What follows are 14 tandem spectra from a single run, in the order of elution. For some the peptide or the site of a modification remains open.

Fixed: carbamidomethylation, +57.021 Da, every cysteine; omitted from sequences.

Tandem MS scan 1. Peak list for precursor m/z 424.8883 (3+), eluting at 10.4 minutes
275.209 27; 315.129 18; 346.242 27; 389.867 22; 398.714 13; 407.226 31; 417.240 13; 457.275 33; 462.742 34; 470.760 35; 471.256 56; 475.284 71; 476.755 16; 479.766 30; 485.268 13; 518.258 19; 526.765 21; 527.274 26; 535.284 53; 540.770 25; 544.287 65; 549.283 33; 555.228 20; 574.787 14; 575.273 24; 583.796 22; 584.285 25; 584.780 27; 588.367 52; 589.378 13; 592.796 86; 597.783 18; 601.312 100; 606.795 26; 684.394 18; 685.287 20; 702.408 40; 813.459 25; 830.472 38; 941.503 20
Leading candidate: ANEQQNLEAKK
Est. probability: 99%
Calculated mass: 1271.6470 Da
Matched intensity: 64%
Observed mass: 1271.643 Da
Fragment ions: 275.209 (y2) | 346.242 (y3) | 475.284 (y4) | 588.367 (y5) | 702.408 (y6) | 830.472 (y7) | 479.766 (y8^2) | 544.287 (y9^2) | 601.312 (y10^2) | 315.129 (b3) | 685.287 (b6) | 457.275 (y4-18) | 684.394 (y6-18) | 407.226 (y7-17^2) | 941.503 (y8-17) | 470.760 (y8-18^2) | 471.256 (y8-17^2) | 535.284 (y9-18^2) | 592.796 (y10-17^2)

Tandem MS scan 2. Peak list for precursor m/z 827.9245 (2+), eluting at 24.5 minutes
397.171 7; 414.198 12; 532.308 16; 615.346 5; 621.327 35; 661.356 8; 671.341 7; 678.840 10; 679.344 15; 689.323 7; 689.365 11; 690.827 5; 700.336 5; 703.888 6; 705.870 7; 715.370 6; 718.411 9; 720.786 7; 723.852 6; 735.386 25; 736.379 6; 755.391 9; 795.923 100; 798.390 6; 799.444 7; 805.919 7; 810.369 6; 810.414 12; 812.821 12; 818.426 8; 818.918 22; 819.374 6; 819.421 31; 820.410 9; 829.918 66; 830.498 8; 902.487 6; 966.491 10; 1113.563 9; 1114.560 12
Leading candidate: ANLDKFM(ox)TSVQGSIK
Est. probability: 99%
Calculated mass: 1653.8396 Da
Matched intensity: 63%
Observed mass: 1653.834 Da
Fragment ions: 532.308 (y5) | 718.411 (y7) | 966.491 (y9) | 1113.563 (y10) | 621.327 (y11^2) | 678.840 (y12^2) | 735.386 (y13^2) | 414.198 (b4) | 689.365 (b6) | 902.487 (y9-64) | 397.171 (b4-17) | 671.341 (b6-18) | 819.374 (b7-17) | 689.323 (b13-18^2) | 795.923 (prec-64^2) | 818.918 (prec-18^2) | 819.421 (prec-17^2) | 679.344 (y12^2 iso1) | 1114.560 (y10 iso1)

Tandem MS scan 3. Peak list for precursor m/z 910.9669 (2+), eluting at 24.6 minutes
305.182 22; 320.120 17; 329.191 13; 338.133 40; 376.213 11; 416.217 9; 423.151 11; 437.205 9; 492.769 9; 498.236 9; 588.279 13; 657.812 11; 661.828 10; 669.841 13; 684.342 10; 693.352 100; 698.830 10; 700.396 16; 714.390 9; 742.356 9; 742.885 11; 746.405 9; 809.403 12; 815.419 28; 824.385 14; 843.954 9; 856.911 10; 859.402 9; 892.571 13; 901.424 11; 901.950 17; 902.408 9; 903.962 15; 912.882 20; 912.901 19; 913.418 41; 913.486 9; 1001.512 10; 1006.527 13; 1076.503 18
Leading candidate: TRTDILDSVGNTTAATGK
Est. probability: 90%
Calculated mass: 1819.9276 Da
Matched intensity: 20%
Observed mass: 1819.919 Da
Fragment ions: 305.182 (y3) | 376.213 (y4) | 1006.527 (y11) | 700.396 (b6) | 815.419 (b7) | 1001.512 (b9) | 809.403 (b16^2) | 901.950 (prec-18^2)

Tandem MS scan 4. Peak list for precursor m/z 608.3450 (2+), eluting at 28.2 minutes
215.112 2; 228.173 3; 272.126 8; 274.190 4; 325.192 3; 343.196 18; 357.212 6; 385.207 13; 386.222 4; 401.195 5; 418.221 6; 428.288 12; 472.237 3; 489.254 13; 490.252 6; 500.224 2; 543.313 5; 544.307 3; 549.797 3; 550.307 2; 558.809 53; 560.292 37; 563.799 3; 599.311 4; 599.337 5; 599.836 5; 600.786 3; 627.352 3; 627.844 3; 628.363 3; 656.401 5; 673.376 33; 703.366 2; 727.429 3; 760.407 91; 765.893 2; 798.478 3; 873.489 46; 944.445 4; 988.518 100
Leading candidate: VKDISLAAWGR
Est. probability: 99%
Calculated mass: 1214.6772 Da
Matched intensity: 83%
Observed mass: 1214.675 Da
Fragment ions: 418.221 (y3) | 489.254 (y4) | 560.292 (y5) | 673.376 (y6) | 760.407 (y7) | 873.489 (y8) | 988.518 (y9) | 558.809 (y10^2) | 228.173 (b2) | 343.196 (b3) | 543.313 (b5) | 656.401 (b6) | 727.429 (b7) | 798.478 (b8) | 215.112 (y2-17) | 401.195 (y3-17) | 599.337 (prec-18^2) | 599.836 (prec-17^2) | 357.212 (int. KDI)

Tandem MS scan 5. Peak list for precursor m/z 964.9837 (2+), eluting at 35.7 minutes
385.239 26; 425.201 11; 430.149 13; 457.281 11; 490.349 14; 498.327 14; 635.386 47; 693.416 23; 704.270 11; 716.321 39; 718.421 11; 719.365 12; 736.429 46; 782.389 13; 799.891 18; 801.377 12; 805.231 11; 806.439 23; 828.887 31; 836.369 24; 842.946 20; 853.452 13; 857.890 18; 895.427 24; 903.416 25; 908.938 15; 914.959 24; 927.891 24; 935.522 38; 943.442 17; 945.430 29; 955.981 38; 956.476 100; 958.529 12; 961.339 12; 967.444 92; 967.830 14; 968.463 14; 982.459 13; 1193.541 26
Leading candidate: TLLGIHTPDSGTIEFDGR
Est. probability: 90%
Calculated mass: 1927.9640 Da
Matched intensity: 37%
Observed mass: 1927.953 Da
Fragment ions: 1193.541 (y11) | 716.321 (y13^2) | 801.377 (y15^2) | 385.239 (b4) | 498.327 (b5) | 635.386 (b6) | 736.429 (b7) | 718.421 (b7-18) | 955.981 (prec-18^2) | 956.476 (prec-17^2)

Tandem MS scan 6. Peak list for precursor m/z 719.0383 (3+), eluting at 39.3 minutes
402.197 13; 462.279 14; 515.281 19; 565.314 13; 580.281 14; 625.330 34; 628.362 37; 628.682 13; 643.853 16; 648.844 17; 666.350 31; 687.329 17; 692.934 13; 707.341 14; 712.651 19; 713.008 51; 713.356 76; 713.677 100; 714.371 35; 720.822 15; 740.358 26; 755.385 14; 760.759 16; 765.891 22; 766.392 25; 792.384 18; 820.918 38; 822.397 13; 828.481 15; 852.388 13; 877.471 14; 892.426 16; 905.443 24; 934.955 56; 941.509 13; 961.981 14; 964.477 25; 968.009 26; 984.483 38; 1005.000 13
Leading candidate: SADKIITVGDKWTDFMISK
Est. probability: 90%
Calculated mass: 2154.1031 Da
Matched intensity: 27%
Observed mass: 2154.093 Da
Fragment ions: 740.358 (y6) | 820.918 (y14^2) | 941.509 (y16^2) | 666.350 (y17^3) | 402.197 (b4) | 515.281 (b5) | 628.362 (b6) | 828.481 (b8) | 765.891 (b14^2) | 1005.000 (b18^2) | 648.844 (b12-18^2) | 766.392 (b14^2 iso1)

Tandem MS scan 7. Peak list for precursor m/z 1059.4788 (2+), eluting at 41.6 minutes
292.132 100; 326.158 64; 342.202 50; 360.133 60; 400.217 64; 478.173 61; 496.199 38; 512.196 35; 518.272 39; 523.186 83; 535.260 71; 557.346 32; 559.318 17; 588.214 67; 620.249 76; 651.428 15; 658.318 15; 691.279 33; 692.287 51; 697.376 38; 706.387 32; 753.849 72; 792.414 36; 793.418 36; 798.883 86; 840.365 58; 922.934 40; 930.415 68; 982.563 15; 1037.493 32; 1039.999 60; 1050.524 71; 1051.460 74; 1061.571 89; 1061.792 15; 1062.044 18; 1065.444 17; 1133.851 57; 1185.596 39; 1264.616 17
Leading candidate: YMNNPAYDLENSFVLGDR
Est. probability: 90%
Calculated mass: 2116.9524 Da
Matched intensity: 11%
Observed mass: 2116.943 Da
Fragment ions: 559.318 (y5) | 706.387 (y6) | 793.418 (y7) | 1264.616 (y11) | 620.249 (b5) | 691.279 (b6)

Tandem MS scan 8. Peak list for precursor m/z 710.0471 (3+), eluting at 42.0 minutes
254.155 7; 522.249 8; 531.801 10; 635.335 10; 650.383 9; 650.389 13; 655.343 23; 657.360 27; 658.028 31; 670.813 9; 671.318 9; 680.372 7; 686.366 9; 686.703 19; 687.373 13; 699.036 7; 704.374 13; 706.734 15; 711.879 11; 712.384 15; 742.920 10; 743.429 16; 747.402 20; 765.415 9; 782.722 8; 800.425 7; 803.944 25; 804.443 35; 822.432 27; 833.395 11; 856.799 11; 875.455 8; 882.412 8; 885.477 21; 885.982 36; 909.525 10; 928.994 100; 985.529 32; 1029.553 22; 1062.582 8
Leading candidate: ASLSYLALKDMLGDDLFKK
Est. probability: 99%
Calculated mass: 2127.1286 Da
Matched intensity: 68%
Observed mass: 2127.119 Da
Fragment ions: 650.389 (y5) | 765.415 (y6) | 822.432 (y7) | 655.343 (y11^2) | 711.879 (y12^2) | 747.402 (y13^2) | 803.944 (y14^2) | 885.477 (y15^2) | 928.994 (y16^2) | 985.529 (y17^2) | 657.360 (y17^3) | 686.366 (y18^3) | 522.249 (b5) | 635.335 (b6) | 1062.582 (b10) | 531.801 (b10^2) | 704.374 (prec-17^3) | 686.703 (y18^3 iso1) | 712.384 (y12^2 iso1) | 804.443 (y14^2 iso1) | 885.982 (y15^2 iso1)

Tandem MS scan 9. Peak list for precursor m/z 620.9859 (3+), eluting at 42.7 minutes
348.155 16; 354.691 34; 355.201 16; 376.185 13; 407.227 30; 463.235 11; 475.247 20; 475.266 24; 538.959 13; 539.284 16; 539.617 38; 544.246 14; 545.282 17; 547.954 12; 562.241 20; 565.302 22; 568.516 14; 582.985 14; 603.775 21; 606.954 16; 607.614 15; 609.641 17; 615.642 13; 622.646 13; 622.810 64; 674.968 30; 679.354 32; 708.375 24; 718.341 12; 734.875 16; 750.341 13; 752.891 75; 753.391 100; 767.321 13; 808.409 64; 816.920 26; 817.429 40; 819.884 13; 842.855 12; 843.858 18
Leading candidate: DLQFLDFGSGFKVPYK
Est. probability: 90%
Calculated mass: 1859.9458 Da
Matched intensity: 47%
Observed mass: 1859.936 Da
Fragment ions: 407.227 (y3) | 565.302 (y10^2) | 622.810 (y11^2) | 679.354 (y12^2) | 752.891 (y13^2) | 816.920 (y14^2) | 808.409 (y14-17^2) | 376.185 (int. FLD) | 753.391 (y13^2 iso1) | 817.429 (y14^2 iso1)

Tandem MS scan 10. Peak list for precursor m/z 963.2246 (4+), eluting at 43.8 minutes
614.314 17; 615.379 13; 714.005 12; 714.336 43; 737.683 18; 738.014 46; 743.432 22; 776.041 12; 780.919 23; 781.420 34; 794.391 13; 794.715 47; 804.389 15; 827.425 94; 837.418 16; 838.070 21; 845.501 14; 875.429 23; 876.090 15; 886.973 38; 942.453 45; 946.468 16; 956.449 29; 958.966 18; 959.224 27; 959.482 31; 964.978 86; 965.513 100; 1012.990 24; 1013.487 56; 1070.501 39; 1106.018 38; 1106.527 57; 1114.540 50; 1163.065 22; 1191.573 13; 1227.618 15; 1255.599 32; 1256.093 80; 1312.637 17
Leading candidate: NVGALYHTASYADKDYAAIDALGEILTADPSGYLYK
Est. probability: 90%
Calculated mass: 3848.8785 Da
Matched intensity: 57%
Observed mass: 3848.869 Da
Fragment ions: 827.425 (y7) | 942.453 (y8) | 1013.487 (y9) | 1114.540 (y10) | 1227.618 (y11) | 614.314 (y11^2) | 956.449 (b18^2) | 1012.990 (b19^2) | 1070.501 (b20^2) | 714.005 (b20^3) | 1106.018 (b21^2) | 737.683 (b21^3) | 794.391 (b23^3) | 1255.599 (b24^2) | 946.468 (b27^3) | 958.966 (prec-17^4) | 738.014 (b21^3 iso1) | 959.224 (prec-17^4 iso1) | 959.482 (prec-17^4 iso2) | 1106.527 (b21^2 iso1) | 1256.093 (b24^2 iso1)

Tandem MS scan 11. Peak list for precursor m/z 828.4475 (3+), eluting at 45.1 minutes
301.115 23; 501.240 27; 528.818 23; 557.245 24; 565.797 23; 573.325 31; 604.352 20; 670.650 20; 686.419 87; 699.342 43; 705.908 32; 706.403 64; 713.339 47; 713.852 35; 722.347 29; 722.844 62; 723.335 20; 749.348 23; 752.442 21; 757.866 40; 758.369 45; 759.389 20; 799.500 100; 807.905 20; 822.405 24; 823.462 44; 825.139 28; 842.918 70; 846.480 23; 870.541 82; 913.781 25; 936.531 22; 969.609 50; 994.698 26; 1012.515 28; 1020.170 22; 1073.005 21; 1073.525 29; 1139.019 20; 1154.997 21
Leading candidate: LKPFEADNGTPSWAVALLQNIAK
Est. probability: 90%
Calculated mass: 2482.3220 Da
Matched intensity: 46%
Observed mass: 2482.321 Da
Fragment ions: 686.419 (y6) | 799.500 (y7) | 870.541 (y8) | 969.609 (y9) | 705.908 (y13^2) | 1073.525 (b10) | 722.347 (b13^2) | 757.866 (b14^2) | 842.918 (b16^2) | 713.339 (b13-18^2) | 749.348 (b14-17^2) | 301.115 (int. ADN) | 758.369 (b14^2 iso1)

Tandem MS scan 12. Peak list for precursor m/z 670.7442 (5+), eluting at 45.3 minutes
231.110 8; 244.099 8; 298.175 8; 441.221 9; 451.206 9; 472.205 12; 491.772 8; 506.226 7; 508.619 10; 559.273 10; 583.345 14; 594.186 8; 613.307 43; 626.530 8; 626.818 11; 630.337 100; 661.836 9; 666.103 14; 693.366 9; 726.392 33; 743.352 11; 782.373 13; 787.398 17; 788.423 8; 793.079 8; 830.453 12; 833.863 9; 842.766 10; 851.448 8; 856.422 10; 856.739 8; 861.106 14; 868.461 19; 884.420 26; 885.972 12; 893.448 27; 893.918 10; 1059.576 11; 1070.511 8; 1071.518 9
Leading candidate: LTTIDQPGFEMGHTAVSILIDEIADIKEHR
Est. probability: 60%
Observed mass: 3348.685 Da
Fragment ions: 441.221 (y3) | 868.461 (y7) | 613.307 (y10^2) | 726.392 (y12^2) | 793.079 (y21^3) | 861.106 (y23^3) | 893.448 (y24^3) | 851.448 (y7-17) | 298.175 (b3-18) | 884.420 (b17-18^2)

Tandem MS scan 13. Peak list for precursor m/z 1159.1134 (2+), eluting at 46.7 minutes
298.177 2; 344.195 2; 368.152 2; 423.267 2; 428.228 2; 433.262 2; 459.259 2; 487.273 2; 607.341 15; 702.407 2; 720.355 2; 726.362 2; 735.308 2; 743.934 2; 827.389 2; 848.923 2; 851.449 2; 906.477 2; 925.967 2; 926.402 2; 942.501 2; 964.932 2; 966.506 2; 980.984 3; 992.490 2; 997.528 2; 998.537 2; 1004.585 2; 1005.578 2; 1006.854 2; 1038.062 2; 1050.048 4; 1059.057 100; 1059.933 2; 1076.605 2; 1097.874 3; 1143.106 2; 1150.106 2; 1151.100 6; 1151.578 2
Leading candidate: TVPPLNDLFNMAGLNLPSYLK
Est. probability: 90%
Calculated mass: 2316.2188 Da
Matched intensity: 70%
Observed mass: 2316.212 Da
Fragment ions: 423.267 (y3) | 607.341 (y5) | 1004.585 (y9) | 1059.057 (y19^2) | 298.177 (b3) | 997.528 (b9) | 702.407 (y6-18) | 1050.048 (y19-18^2) | 720.355 (b7-17) | 1150.106 (prec-18^2) | 998.537 (b9 iso1)

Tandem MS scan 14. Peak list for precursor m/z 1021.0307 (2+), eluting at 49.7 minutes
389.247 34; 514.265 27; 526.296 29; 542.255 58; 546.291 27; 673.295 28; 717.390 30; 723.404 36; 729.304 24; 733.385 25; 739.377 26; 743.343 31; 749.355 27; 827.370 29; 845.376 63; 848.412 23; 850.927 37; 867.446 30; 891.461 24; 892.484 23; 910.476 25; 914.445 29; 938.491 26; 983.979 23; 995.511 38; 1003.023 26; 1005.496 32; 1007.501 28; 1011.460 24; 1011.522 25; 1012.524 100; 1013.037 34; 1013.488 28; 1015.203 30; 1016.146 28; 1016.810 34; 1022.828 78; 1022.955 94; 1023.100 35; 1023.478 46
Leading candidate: ILDFGLSNFTSSQTELIR
Est. probability: 50%
Could also be: IIDFGLSNFTSSQTELIR (confidence 10%)
Observed mass: 2040.047 Da
Fragment ions for the first candidate: 546.291 (b5) | 1007.501 (b9) | 739.377 (y13-18^2) | 1012.524 (prec-17^2)
Likely also present: VGDAAQMTASLGASYEVLTR/2 at m/z 1020.50, with 542.255 (b6) | 673.295 (b7) | 845.376 (b9) | 938.491 (y8) | 995.511 (y9)

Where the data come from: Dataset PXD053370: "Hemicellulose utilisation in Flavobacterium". Source organism: Flavobacterium sp. F52. Recorded for this sample: strain: DSM2064 (UW101); material: whole cells; medium: minimal A medium with glucose. Proteins were digested with trypsin. Acquisition instrument: Orbitrap Fusion.